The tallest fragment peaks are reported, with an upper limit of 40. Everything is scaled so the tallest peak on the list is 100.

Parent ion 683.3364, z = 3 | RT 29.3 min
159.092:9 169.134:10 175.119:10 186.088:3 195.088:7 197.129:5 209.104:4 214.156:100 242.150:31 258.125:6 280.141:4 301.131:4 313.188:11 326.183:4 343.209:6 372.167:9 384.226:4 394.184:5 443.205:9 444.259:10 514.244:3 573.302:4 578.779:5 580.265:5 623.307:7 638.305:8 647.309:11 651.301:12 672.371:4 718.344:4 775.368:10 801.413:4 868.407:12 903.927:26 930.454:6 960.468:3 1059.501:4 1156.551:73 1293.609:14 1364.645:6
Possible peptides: {"[Carbamidomethyl]-ALAWNAAHPEEEVETPAR": 0.85}
Modifications: carbamidomethylation on the N-terminus | Calculated monoisotopic mass: 2046.9759 Da | Bonds covered: 16 of 17 | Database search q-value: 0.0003 | Protein match: Endocuticle structural glycoprotein Abd-1 (Abd-1, A0A222NTA5) | Precursor neutral mass: 2046.987 Da
Fragment assignments: {"175.119": "y(1)", "343.209": "y(3)", "444.259": "y(4)", "573.302": "y(5)", "672.371": "y(6)", "801.413": "y(7)", "930.454": "y(8)", "1059.501": "y(9)", "1156.551": "y(10)", "578.779": "y(10)²⁺", "1293.609": "y(11)", "647.309": "y(11)²⁺", "1364.645": "y(12)", "718.344": "y(13)²⁺", "775.368": "y(14)²⁺", "868.407": "y(15)²⁺", "903.927": "y(16)²⁺", "960.468": "y(17)²⁺", "242.150": "b(2)", "313.188": "b(3)", "326.183": "y(3)-NH3", "638.305": "y(11)-H2O²⁺", "214.156": "a(2)", "186.088": "NA internal", "209.104": "AH internal", "258.125": "AW internal", "280.141": "AAH internal", "301.131": "WN internal", "372.167": "AWN internal", "394.184": "NAAH internal", "443.205": "AWNA internal", "159.092": "immonium W"}

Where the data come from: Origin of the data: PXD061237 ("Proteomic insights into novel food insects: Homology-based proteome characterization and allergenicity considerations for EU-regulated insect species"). Recorded for this sample: material: dried whole insect powder. Protease: trypsin. Recorded on Q Exactive HF.